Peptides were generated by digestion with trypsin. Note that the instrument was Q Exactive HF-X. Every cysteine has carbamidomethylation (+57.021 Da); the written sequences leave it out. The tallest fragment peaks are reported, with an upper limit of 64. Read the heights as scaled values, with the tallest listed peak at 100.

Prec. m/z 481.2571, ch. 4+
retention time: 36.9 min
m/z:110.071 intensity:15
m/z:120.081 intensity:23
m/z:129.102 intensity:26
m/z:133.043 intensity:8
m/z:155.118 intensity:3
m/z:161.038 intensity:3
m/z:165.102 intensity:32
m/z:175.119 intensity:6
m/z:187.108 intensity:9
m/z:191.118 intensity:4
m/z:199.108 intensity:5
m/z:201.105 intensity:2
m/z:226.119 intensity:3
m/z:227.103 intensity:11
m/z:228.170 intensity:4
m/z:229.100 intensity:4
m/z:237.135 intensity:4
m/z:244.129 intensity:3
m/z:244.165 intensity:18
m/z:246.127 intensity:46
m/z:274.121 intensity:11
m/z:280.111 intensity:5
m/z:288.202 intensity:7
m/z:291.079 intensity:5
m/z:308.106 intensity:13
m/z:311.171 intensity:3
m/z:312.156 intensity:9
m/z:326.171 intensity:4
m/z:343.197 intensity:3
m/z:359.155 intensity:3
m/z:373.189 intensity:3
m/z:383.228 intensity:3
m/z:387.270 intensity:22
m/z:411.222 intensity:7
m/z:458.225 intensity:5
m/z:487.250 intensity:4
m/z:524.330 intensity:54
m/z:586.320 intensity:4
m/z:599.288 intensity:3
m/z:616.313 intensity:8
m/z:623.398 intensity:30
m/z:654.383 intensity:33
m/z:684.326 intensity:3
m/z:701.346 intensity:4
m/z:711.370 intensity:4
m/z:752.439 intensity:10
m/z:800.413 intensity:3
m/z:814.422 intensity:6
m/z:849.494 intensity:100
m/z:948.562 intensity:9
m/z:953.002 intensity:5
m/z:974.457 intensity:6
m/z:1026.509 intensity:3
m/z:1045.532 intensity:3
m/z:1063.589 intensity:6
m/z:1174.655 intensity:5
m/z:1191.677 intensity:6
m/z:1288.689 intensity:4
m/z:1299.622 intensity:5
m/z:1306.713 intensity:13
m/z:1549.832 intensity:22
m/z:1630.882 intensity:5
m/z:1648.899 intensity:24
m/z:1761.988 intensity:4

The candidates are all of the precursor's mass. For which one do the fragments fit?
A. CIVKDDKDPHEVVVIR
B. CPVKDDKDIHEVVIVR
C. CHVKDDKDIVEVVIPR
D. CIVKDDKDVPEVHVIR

The peptide is CIVKDDKDVPEVHVIR (D). Series b and y, matched ions: 15 for A, 3 for B, 2 for C and 20 for D.

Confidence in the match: 90%
Matched peaks:
  175.119 y1
  288.202 y2
  387.270 y3
  524.330 y4
  623.398 y5
  752.439 y6
  849.494 y7
  948.562 y8
  1063.589 y9
  1191.677 y10
  1306.713 y11
  711.370 y12^2+
  1549.832 y13
  1648.899 y14
  1761.988 y15
  274.121 b2
  373.189 b3
  616.313 b5
  974.457 b8
  1299.622 b11
  1174.655 y10-NH3
  1288.689 y11-H2O
  1630.882 y14-H2O
  599.288 b5-NH3
  133.043 a1
  246.127 a2
  199.108 internal PE-CO
  227.103 internal PE
  228.170 internal VK
  237.135 internal VH
  244.129 internal KD
  312.156 internal DVP
  326.171 internal VPE
  343.197 internal VKD
  359.155 internal KDD
  458.225 internal VKDD
  487.250 internal KDDK
  110.071 H immonium